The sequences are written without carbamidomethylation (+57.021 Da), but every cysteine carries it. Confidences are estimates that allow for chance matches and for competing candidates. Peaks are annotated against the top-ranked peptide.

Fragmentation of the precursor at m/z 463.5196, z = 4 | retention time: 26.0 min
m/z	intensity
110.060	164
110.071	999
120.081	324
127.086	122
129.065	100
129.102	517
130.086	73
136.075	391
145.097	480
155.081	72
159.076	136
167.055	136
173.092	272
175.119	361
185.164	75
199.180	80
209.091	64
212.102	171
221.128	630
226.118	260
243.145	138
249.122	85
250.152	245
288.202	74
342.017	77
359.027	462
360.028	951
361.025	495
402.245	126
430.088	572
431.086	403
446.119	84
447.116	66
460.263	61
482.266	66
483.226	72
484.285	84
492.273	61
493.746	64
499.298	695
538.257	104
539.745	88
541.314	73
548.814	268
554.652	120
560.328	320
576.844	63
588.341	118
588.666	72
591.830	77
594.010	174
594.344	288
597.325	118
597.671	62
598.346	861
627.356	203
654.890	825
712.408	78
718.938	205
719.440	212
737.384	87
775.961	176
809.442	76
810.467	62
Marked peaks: 175.119 -> y1 +R, 288.202 -> y2 +L, 402.245 -> y3 +N, 499.298 -> y4 +P, 250.152 -> y4++, 712.408 -> y6 +NV, 492.273 -> y8++ +RD, 548.814 -> y9++ +L, 598.346 -> y10++ +V, 654.890 -> y11++ +I, 718.938 -> y12++ +K, 775.961 -> y13++ +N, 560.328 -> y15+++ +GA, 594.010 -> y16+++ +T, 173.092 -> b2 +AT, 627.356 -> b12++, 482.266 -> y4-NH3, 155.081 -> b2-H2O, 212.102 -> b3-H2O, 145.097 -> a2, 484.285 -> int VLRD, 594.344 -> y16+++ iso1, 719.440 -> y12++ iso1
Call: ATGANKIVLRDNVPNLR, probability 0.99
Elemental formula: C79H139N27O24 | Calculated mass: 1850.0486 Da | Error: +0.4 ppm | Explained intensity: 42%

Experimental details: Species sampled: Homo sapiens. Sample conditions: material: urine; clinical group: healthy; extract: protein fraction (ultrafiltration retentate, digested); fraction: fraction 7-9; method: LC-MS/MS, Q Exactive. Fragmentation: HCD.